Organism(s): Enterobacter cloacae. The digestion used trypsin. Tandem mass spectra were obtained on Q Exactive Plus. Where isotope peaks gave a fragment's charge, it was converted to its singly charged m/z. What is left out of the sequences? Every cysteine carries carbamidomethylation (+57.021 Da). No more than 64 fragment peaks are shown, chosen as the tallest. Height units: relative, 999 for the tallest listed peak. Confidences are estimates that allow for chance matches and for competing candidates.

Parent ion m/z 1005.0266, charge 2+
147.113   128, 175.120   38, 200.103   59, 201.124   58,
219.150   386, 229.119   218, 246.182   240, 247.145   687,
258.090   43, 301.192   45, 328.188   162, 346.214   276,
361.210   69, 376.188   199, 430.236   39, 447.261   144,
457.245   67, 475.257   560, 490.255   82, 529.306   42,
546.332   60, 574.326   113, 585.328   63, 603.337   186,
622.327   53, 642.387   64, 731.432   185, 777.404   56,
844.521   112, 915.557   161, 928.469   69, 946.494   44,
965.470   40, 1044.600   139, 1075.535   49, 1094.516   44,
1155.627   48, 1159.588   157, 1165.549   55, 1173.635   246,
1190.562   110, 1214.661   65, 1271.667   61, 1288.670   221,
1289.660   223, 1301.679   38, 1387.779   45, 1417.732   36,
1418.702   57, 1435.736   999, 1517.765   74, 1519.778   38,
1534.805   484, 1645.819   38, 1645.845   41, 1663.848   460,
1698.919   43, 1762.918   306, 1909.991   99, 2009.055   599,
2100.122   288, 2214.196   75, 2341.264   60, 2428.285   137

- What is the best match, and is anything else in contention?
  VFVEVFDEEALKLEDVK (99%)

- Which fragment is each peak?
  [(147.113, "y1"), (246.182, "y2"), (361.210, "y3"), (490.255, "y4"), (603.337, "y5"), (731.432, "y6"), (844.521, "y7"), (915.557, "y8"), (1044.600, "y9"), (1173.635, "y10"), (1288.670, "y11"), (1435.736, "y12"), (1534.805, "y13"), (1663.848, "y14"), (1762.918, "y15"), (1909.991, "y16"), (247.145, "b2"), (346.214, "b3"), (475.257, "b4"), (574.326, "b5"), (965.470, "b8"), (1094.516, "b9"), (1165.549, "b10"), (585.328, "y5-18"), (1155.627, "y10-18"), (1417.732, "y12-18"), (1418.702, "y12-17"), (1517.765, "y13-17"), (1645.845, "y14-18"), (946.494, "y16-18(2+)"), (457.245, "b4-18"), (219.150, "a2"), (447.261, "a4"), (546.332, "a5"), (2009.055, "precursor"), (201.124, "int VE-28"), (229.119, "int VE"), (328.188, "int VEV"), (376.188, "int FVE")]

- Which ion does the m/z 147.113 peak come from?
  m/z 147.113 is assigned as y1, that is, the last residue (K), charge 1+.

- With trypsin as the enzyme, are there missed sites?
  1, C-terminal to K12.

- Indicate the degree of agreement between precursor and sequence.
  Calculated m/z 1005.0275 implies an error of -0.9 ppm.

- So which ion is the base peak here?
  The ion y12 accounts for m/z 1435.736: the last 12 residues (FDEEALKLEDVK), charge 1+.